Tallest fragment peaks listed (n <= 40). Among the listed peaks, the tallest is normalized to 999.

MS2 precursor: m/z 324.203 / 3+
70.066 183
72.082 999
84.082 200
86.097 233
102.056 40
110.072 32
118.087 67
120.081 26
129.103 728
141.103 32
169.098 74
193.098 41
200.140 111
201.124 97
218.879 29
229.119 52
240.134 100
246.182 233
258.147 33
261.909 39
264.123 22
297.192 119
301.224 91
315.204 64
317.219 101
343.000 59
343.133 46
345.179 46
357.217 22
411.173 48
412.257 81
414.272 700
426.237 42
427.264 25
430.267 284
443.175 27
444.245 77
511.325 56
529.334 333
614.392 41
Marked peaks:
- 70.066: Imm-P
- 72.082: Imm-V
- 84.082: Imm-K-NH3
- 86.097: Imm-L/I
- 102.056: Imm-E
- 118.087: y1
- 141.103: PA-CO internal
- 169.098: PA internal
- 200.140: AK internal
- 201.124: a2
- 229.119: b2
- 240.134: EK-H2O internal
- 246.182: y2
- 258.147: EK internal
- 297.192: PAK internal
- 317.219: y3
- 345.179: EKS internal
- 357.217: b3
- 414.272: y4
- 426.237: b4-H2O
- 427.264: b8++
- 444.245: b4
- 614.392: y6
Peptide matches:
  VEKSLPAKV	almost certain, 99%
Molecular formula: C44H79N11O13; Monoisotopic mass: 969.5859 Da; Backbone bonds with an ion: 7 of 8; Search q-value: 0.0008; Observed mass: 969.587 Da

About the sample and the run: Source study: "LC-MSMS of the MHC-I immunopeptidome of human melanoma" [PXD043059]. The sample material stems from Homo sapiens. The sample: extract: MHC class I immunoprecipitated peptides. The peptides were not produced by a protease digestion step. Acquired on orbitrap.